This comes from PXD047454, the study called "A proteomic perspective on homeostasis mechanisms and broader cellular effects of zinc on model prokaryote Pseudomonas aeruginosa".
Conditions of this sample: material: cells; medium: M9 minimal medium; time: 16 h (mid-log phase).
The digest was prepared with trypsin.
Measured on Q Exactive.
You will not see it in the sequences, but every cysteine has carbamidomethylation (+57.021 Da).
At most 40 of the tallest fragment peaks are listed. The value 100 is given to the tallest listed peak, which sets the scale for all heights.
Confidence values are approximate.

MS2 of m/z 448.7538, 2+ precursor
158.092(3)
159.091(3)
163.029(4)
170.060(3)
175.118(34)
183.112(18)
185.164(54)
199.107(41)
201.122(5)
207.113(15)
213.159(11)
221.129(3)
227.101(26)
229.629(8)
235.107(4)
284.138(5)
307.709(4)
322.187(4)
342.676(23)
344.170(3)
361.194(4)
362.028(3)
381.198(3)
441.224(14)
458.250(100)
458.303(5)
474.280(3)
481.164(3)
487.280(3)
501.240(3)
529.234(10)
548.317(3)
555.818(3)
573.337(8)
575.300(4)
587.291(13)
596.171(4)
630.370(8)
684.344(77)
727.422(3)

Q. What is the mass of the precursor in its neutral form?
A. The value is 895.493 Da, the product of (m/z − 1.00728) and 2.

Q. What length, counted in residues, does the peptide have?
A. Peptide length = 7 residues.

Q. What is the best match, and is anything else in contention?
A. VIPEPWR
Estimated probability: 0.99

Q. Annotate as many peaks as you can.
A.
158.092 y1-17
159.091 immonium W
175.118 y1
185.164 a2
199.107 internal PE-28
213.159 b2
227.101 internal PE
284.138 internal PW
342.676 y5^2
344.170 y2-17
361.194 y2
441.224 y3-17
458.250 y3
587.291 y4
684.344 y5